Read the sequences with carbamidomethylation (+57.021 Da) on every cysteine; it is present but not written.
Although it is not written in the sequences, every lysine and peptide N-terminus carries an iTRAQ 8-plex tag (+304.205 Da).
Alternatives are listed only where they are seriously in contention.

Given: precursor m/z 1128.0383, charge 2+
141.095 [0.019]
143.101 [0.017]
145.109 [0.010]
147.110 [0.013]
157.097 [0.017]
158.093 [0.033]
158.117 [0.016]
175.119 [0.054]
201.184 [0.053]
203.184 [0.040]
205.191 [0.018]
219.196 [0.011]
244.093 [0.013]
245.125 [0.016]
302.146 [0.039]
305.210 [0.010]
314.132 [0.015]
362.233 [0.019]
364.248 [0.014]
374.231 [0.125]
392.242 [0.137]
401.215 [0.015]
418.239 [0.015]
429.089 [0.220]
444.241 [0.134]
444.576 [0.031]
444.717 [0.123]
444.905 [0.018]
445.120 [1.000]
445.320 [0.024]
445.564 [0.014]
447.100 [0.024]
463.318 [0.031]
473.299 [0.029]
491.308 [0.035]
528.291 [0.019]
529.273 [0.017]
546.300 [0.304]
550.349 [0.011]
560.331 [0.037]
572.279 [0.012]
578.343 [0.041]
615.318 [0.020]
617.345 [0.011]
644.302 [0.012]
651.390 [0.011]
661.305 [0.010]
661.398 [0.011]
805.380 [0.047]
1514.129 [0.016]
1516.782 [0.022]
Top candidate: SVSTPSEAGSQDSGDGAVGSR, 0.90
Error: +0.2 ppm; Explained intensity: 32%; Backbone bonds with an ion: 8 of 20; Neutral mass: 2254.062 Da; Order taken from the database: T4-D12, S13-G14, G16-A17, V18-S20
Fragment annotation: 175.119: y1; 418.239: y4; 546.300: y6; 661.305: y7; 805.380: y9; 392.242: b1; 491.308: b2; 578.343: b3; 158.093: y1-NH3; 245.125: y2-NH3; 302.146: y3-NH3; 401.215: y4-NH3; 528.291: y6-H2O; 529.273: y6-NH3; 644.302: y7-NH3; 473.299: b2-H2O; 560.331: b3-H2O; 661.398: b4-H2O; 364.248: a1; 463.318: a2; 550.349: a3; 244.093: int. DGA; 314.132: int. PSE; 305.210: tag ion

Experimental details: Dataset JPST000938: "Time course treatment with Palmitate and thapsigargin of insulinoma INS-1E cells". Sample origin: Rattus rattus. Sample conditions: material: INS-1E insulinoma cells; strain: INS-1E. Proteins were subjected to digestion with trypsin. MS2 spectra: HCD, acquired on LTQ Orbitrap Velos.